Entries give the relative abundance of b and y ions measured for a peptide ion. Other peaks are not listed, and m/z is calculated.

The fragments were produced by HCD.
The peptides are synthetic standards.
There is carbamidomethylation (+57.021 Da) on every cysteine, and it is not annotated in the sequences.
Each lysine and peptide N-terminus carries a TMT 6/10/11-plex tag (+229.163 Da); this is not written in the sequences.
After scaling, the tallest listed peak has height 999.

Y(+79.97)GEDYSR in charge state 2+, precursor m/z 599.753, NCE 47
175.119 999 y1
262.151 190 y2
425.214 829 y3
473.200 220 b1
530.221 190 b2
540.241 110 y4
659.264 230 b3
726.305 70 y6
774.291 659 b4
937.354 30 b5

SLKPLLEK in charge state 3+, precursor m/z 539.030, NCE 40
317.202 310 b1
376.276 360 y1
394.276 460 b3(2+)
430.286 230 b2
442.802 40 b4(2+)
499.344 260 b5(2+)
505.318 310 y2
555.886 130 b6(2+)
593.402 140 y6(2+)
618.402 310 y3
620.407 150 b7(2+)
649.944 90 y7(2+)
731.486 420 y4
787.544 120 b3
828.539 999 y5
997.681 50 b5
1110.765 30 b6
1239.808 20 b7

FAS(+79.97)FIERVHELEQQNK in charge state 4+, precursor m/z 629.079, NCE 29
245.663 20 y2(2+)
309.692 140 y3(2+)
373.722 210 y4(2+)
376.276 400 y1
438.243 40 y5(2+)
490.319 999 y2
494.785 30 y6(2+)
509.252 100 b10(3+)
546.946 70 b11(3+)
559.306 20 y7(2+)
589.960 290 b12(3+)
618.377 719 y3
632.647 420 b13(3+)
633.681 170 y13(3+)
675.333 280 b14(3+)
698.852 70 b9(2+)
713.347 80 b15(3+)
746.436 160 y4
763.374 170 b10(2+)
819.916 150 b11(2+)
875.478 60 y5
876.484 30 y12(2+)
884.437 290 b12(2+)
948.466 90 b13(2+)

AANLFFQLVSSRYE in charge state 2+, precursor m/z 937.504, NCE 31
301.207 999 b1
311.124 190 y2
372.244 659 b2
486.287 669 b3
554.257 210 y4
599.371 799 b4
641.289 519 y5
740.357 310 y6
746.440 769 b5
782.446 689 b12(2+)
853.441 410 y7
863.978 250 b13(2+)
893.508 390 b6
981.500 190 y8
1021.567 450 b7
1128.568 240 y9
1134.651 310 b8
1233.719 110 b9
1275.637 330 y10
1388.721 120 y11
1573.801 120 y13

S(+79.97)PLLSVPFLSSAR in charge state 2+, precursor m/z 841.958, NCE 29
175.119 70 y1
246.156 10 y2
333.188 20 y3
397.169 999 b1
420.220 30 y4
533.304 10 y5
607.305 70 b3
720.389 140 b4
777.425 190 y7
807.422 20 b5
876.494 60 y8
906.490 40 b6
963.526 150 y9
1076.610 70 y10
1189.694 10 y11
1286.747 460 y12

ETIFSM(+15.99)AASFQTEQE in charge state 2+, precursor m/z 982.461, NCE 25
148.060 130 y1
276.119 789 y2
359.213 70 b1
405.162 140 y3
460.260 60 b2
506.209 370 y4
573.345 330 b3
634.268 290 y5
720.413 360 b4
781.336 160 y6
807.445 190 b5
868.368 90 y7
954.480 220 b6
1025.517 420 b7
1096.555 999 b8
1183.587 629 b9
1330.655 180 b10
1458.714 300 b11
1559.761 130 b12

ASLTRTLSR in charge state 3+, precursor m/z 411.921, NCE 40
175.119 789 y1
262.151 210 y2
301.207 360 b1
316.696 30 y5(2+)
367.219 50 y6(2+)
375.235 270 y3
379.740 180 b5(2+)
388.239 999 b2
423.761 30 y7(2+)
430.264 100 b6(2+)
467.277 110 y8(2+)
476.283 470 y4
486.806 40 b7(2+)
501.323 380 b3
530.322 100 b8(2+)
602.371 110 b4
632.384 10 y5
733.432 10 y6
758.472 10 b5
859.520 20 b6